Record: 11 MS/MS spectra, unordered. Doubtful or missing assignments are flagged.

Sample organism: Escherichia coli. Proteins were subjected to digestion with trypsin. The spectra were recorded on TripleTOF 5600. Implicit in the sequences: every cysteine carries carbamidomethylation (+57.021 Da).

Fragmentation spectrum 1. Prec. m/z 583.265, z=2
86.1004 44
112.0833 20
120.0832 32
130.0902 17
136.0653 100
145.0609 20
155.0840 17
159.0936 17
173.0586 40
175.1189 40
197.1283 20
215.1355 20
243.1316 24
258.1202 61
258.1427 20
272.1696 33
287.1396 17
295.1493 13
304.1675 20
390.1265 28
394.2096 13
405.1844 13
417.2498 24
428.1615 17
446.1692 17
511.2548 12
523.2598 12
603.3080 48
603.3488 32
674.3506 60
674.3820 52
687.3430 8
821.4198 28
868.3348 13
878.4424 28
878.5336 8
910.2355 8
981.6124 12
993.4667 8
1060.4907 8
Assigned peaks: 674.3506 is y5, 173.0586 is b2, 175.1189 is y1, 120.0832 is imm F, 821.4198 is y6, 878.4424 is y7, 417.2498 is y3, 304.1675 is y2, 145.0609 is a2, 159.0936 is imm W, 287.1396 is y2-NH3, 993.4667 is y8
Candidates, best first: {"DGDGFAWIER": "99%"}

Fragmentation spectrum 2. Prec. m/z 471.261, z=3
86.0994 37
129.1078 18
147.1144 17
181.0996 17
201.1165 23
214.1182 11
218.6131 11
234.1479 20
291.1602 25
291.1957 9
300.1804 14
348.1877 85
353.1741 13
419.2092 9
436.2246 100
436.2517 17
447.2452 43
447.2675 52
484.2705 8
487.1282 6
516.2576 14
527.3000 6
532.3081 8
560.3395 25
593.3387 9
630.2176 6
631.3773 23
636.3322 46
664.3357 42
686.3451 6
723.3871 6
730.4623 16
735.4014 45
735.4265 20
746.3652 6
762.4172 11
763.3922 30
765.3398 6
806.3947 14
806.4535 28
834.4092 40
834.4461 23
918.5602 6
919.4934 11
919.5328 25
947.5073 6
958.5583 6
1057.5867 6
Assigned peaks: 436.2246 is b4-H2O, 348.1877 is y4, 664.3357 is b6-H2O, 763.3922 is b7-H2O, 560.3395 is y6, 631.3773 is y7, 234.1479 is y2, 147.1144 is y1, 214.1182 is internal VGG, 593.3387 is y12++, 484.2705 is internal RPMV, 947.5073 is b9-H2O
Candidates, best first: {"EPARPMVAIVGGSK": "90%"}

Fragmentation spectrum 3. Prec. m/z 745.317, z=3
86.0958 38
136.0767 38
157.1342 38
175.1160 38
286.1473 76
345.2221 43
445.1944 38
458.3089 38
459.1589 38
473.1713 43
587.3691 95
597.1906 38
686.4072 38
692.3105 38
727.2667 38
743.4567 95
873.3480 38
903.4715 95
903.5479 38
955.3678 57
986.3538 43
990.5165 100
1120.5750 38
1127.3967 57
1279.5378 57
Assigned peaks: 990.5165 is y9, 903.4715 is y8, 955.3678 is b8, 345.2221 is y3, 86.0958 is imm L/I, 136.0767 is imm Y, 175.1160 is y1, 458.3089 is y4, 686.4072 is y6
Candidates, best first: {"VEDEDFGYCESCGVEIGIR": "90%"}

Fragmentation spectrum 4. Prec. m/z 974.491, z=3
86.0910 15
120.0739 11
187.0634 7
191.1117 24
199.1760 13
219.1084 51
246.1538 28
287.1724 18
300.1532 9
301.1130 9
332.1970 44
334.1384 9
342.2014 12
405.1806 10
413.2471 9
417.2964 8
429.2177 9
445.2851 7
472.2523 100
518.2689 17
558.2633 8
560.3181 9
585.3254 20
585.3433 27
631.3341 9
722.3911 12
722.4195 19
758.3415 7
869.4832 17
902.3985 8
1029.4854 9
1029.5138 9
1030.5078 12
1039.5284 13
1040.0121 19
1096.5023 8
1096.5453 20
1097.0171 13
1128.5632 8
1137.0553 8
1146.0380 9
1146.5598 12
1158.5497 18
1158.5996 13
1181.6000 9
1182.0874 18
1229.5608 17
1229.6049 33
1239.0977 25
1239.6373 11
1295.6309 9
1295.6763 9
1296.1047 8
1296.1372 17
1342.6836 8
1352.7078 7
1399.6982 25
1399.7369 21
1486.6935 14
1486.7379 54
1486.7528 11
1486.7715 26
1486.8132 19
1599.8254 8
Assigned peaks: 472.2523 is y4, 332.1970 is b3, 246.1538 is y2, 585.3433 is y5, 1399.6982 is y12, 1239.0977 is y22++, 1158.5497 is y9, 1229.5608 is y10, 1296.1372 is y23++ iso1, 1486.6935 is y13, 722.3911 is y6, 342.2014 is internal IID, 1030.5078 is b10, 300.1532 is internal IDA, 631.3341 is b6, 560.3181 is b5, 301.1130 is internal NGE, 1029.4854 is y8, 1146.0380 is y20++, 1295.6309 is y23++, 1137.0553 is y20-H2O++, 1342.6836 is y11, 1096.5023 is y19++, 1599.8254 is y14, 445.2851 is b4
Candidates, best first: {"FAIIDAVNGEEYLSGLAECFHLPEAR": "99%"}

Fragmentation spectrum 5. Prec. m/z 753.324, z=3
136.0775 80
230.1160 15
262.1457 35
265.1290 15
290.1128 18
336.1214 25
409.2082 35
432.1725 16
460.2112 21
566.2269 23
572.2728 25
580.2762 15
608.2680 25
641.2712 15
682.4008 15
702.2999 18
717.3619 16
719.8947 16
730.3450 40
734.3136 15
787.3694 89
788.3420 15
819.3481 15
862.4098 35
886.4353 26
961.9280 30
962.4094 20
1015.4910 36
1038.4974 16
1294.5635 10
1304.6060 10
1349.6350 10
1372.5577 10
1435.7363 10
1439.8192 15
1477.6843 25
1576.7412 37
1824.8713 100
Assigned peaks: 1824.8713 is y16-H3PO4, 787.3694 is y7, 136.0775 is imm Y, 730.3450 is y6, 1576.7412 is y14-H3PO4, 1015.4910 is y9, 262.1457 is y2, 409.2082 is y3, 862.4098 is y15-H3PO4++, 961.9280 is y16++, 886.4353 is y8, 336.1214 is b3, 572.2728 is y4, 1477.6843 is y13-H3PO4, 566.2269 is b5-H2O, 788.3420 is y13++
Candidates, best first: {"DGYTFVS(+79.97)HQQEVGTGYFDK": "98%"}

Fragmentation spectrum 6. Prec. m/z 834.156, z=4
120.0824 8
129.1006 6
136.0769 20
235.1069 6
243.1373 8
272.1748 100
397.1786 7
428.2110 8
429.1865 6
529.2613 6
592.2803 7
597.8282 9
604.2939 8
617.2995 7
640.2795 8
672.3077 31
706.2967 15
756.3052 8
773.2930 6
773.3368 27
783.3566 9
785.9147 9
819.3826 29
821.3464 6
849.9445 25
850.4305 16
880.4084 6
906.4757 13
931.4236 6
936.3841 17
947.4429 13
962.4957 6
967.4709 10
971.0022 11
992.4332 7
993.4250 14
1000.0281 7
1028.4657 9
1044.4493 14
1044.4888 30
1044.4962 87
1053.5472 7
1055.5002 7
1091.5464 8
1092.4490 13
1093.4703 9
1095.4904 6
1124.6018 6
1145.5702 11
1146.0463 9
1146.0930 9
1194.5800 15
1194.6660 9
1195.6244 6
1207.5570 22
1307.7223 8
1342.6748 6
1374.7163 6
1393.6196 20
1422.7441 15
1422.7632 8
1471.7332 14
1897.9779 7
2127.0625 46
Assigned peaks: 272.1748 is y2, 2127.0625 is b19, 672.3077 is y6, 1044.4888 is y9, 819.3826 is y7, 849.9445 is b15++, 1207.5570 is y10, 136.0769 is imm Y, 1393.6196 is y12, 906.4757 is b16++, 947.4429 is y8, 971.0022 is b17++, 1145.5702 is b20++, 1194.6660 is b11, 597.8282 is b11++, 120.0824 is imm F, 1307.7223 is b12, 1422.7632 is b13, 962.4957 is b17-NH3++
Candidates, best first: {"VKPIRDEDGLAIDFEIEGEYPQFGNNDPR": "90%"}

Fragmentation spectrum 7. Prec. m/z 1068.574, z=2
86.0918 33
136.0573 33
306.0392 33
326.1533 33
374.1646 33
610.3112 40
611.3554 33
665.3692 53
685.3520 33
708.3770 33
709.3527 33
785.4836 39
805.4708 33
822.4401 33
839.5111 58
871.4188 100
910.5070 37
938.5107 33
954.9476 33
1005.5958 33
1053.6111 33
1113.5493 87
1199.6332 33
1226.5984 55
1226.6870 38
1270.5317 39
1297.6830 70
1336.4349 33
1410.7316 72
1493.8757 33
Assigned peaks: 871.4188 is y7, 1113.5493 is y9, 1410.7316 is y12, 1226.5984 is y10, 910.5070 is b9, 708.3770 is b7-H2O, 709.3527 is b7-NH3, 822.4401 is b8-NH3
Candidates, best first: {"SNTPLNVLALNQPENIENR": "60%"}

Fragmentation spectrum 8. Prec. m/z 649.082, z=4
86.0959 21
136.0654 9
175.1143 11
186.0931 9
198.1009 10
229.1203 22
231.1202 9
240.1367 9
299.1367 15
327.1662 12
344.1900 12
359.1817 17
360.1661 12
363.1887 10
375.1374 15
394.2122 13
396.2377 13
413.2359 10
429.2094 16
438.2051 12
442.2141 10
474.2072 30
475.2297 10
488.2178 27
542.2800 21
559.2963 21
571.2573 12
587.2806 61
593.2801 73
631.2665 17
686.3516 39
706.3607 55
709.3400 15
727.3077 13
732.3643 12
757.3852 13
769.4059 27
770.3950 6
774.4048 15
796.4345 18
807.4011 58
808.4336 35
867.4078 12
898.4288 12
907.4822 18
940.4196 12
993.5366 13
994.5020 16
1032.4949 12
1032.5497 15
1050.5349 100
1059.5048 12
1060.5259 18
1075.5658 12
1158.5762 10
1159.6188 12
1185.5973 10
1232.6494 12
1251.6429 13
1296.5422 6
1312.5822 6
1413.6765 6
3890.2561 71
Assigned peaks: 1050.5349 is y10, 593.2801 is y5, 587.2806 is b5, 807.4011 is y7, 706.3607 is y6, 686.3516 is b6, 474.2072 is b4, 488.2178 is internal EMNL, 769.4059 is b7-H2O, 229.1203 is b2, 86.0959 is imm L/I, 559.2963 is y22++++, 1059.5048 is b10, 1232.6494 is y12-H2O, 363.1887 is y3, 1158.5762 is b11, 1413.6765 is b14-NH3
Candidates, best first: {"VEMNLVTSQGVGQSIGSVTITETDK": "90%"}

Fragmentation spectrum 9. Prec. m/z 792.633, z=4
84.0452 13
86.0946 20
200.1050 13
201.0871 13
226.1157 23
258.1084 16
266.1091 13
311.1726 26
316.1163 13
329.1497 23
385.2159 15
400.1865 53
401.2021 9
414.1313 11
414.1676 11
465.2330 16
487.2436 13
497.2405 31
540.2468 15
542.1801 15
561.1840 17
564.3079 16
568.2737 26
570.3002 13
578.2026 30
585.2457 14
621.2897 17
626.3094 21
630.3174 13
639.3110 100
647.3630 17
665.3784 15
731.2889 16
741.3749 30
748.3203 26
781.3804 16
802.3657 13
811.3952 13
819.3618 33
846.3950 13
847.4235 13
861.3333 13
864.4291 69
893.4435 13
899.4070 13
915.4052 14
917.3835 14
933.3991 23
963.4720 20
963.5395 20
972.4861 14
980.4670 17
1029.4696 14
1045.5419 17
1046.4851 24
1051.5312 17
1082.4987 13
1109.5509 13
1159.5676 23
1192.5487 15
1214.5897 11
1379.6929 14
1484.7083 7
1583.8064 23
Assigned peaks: 639.3110 is b8, 864.4291 is b10, 400.1865 is b5, 819.3618 is y9, 497.2405 is b6, 578.2026 is y6, 748.3203 is y8, 311.1726 is internal APAA, 568.2737 is b7, 1046.4851 is y11, 933.3991 is y10, 329.1497 is b4, 1159.5676 is y12, 86.0946 is imm L/I, 561.1840 is y6-NH3, 258.1084 is internal AGE, 731.2889 is y8-NH3, 1029.4696 is y11-NH3, 200.1050 is b3, 316.1163 is internal AED, 84.0452 is imm E-H2O, 201.0871 is internal EA
Candidates, best first: {"AAGEAPAAPQVTAEDASASLAELLNAGLGGSDNE": "90%"}

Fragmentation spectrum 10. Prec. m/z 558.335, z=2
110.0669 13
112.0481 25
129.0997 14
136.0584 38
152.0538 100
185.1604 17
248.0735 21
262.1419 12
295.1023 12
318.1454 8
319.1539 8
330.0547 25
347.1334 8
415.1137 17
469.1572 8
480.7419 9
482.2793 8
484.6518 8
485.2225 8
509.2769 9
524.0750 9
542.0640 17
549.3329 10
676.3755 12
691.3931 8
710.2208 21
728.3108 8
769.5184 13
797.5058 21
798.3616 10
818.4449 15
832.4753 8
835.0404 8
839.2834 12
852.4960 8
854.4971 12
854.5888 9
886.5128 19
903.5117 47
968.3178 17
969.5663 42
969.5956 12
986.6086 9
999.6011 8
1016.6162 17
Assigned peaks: 903.5117 is y8, 969.5663 is b9, 797.5058 is b7, 769.5184 is a7, 262.1419 is y2, 676.3755 is y6, 549.3329 is precursor-H2O++, 832.4753 is y7
Candidates, best first: {"VIARPFIGDK": "99%"}

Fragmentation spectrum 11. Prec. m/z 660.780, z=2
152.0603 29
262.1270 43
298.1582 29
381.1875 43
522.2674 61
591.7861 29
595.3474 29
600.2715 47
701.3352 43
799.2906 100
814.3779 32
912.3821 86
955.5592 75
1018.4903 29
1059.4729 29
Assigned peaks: 799.2906 is y7, 912.3821 is y8, 522.2674 is b5, 600.2715 is y6-H3PO4, 814.3779 is y8-H3PO4, 1018.4903 is y10-H3PO4
Candidates, best first: {"GFGFITPDDGS(+79.97)K": "85%", "GFGFIT(+79.97)PDDGSK": "5%"}